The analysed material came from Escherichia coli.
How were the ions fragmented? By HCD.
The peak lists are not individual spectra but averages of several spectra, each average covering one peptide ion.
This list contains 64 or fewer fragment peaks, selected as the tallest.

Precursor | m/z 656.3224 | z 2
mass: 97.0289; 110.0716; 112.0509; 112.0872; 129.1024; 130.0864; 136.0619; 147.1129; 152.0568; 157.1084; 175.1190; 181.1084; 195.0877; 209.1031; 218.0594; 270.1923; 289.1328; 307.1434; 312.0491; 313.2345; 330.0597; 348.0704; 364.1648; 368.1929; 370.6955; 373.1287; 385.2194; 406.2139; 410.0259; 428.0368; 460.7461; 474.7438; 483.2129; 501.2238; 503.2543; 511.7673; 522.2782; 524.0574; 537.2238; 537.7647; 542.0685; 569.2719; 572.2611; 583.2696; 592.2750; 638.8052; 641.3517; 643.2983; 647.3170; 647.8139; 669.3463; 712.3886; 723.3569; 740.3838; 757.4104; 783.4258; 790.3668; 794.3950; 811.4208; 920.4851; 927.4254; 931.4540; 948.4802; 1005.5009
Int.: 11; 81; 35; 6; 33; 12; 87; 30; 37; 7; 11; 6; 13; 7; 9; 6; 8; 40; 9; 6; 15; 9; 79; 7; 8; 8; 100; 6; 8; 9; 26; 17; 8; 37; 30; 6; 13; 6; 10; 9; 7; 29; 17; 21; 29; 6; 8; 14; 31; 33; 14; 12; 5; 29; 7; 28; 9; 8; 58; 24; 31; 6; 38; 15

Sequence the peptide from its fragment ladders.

Given a precursor m/z of 656.3224 and a charge of 2+, the neutral mass equals 1310.630 Da.

For the y series, read from the C-terminus and start from water plus a proton (19.018):
y1 147.1129: +128.0951 = K
y? 307.1434: +160.0305 = a gap, perhaps C + G
y? 364.1648: +57.0214 = G
y? 501.2238: +137.0590 = H
y? 572.2611: +71.0373 = A
y? 643.2983: +71.0372 = A
y? 790.3668: +147.0685 = F
y? 927.4254: +137.0586 = H
Beyond the last y ion, up to the whole peptide (MH+): 384.21 = a stretch of undetermined residues

b series (read from the N-terminus; start 1.007, a proton):
b2 270.1923: +269.1850 = a gap, perhaps L/I + R
b3 385.2194: +115.0271 = D
b4 522.2782: +137.0588 = H
b5 669.3463: +147.0681 = F
b6 740.3838: +71.0375 = A
b7 811.4208: +71.0370 = A
b8 948.4802: +137.0594 = H
b9 1005.5009: +57.0207 = G
Last b -> MH+ - H2O (whole peptide): 288.13 = a stretch of undetermined residues

These singly charged ions give only part of the sequence: <gap 269.1850>DHFAAHG<gap 160.0305>K.

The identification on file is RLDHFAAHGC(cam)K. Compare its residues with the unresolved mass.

The gap of 269.1850 is RL, calculated 269.185.
The gap of 160.0305 is C(cam), calculated 160.031.
Whole peptide: calculated 1310.630 Da, measured 1310.630.

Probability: 99%
Marked peaks:
- 110.0716: immonium H
- 112.0872: immonium R-NH3
- 129.1024: y1-H2O
- 130.0864: y1-NH3
- 147.1129: y1
- 181.1084: internal AH-CO
- 195.0877: internal HG
- 209.1031: internal AH
- 218.0594: internal GC(cam)
- 270.1923: b2
- 289.1328: y2-H2O
- 307.1434: y2
- 364.1648: y3
- 368.1929: b3-NH3
- 370.6955: b6++
- 385.2194: b3
- 406.2139: b7++
- 474.7438: b8++
- 483.2129: y4-H2O
- 501.2238: y4
- 503.2543: b9++
- 522.2782: b4
- 569.2719: y10-H2O++
- 572.2611: y5
- 583.2696: b10++
- 641.3517: a5
- 643.2983: y6
- 647.3170: precursor-H2O++
- 647.8139: precursor-NH3++
- 669.3463: b5
- 712.3886: a6
- 723.3569: b6-NH3
- 740.3838: b6
- 783.4258: a7
- 790.3668: y7
- 794.3950: b7-NH3
- 811.4208: b7
- 920.4851: a8
- 927.4254: y8
- 931.4540: b8-NH3
- 948.4802: b8
- 1005.5009: b9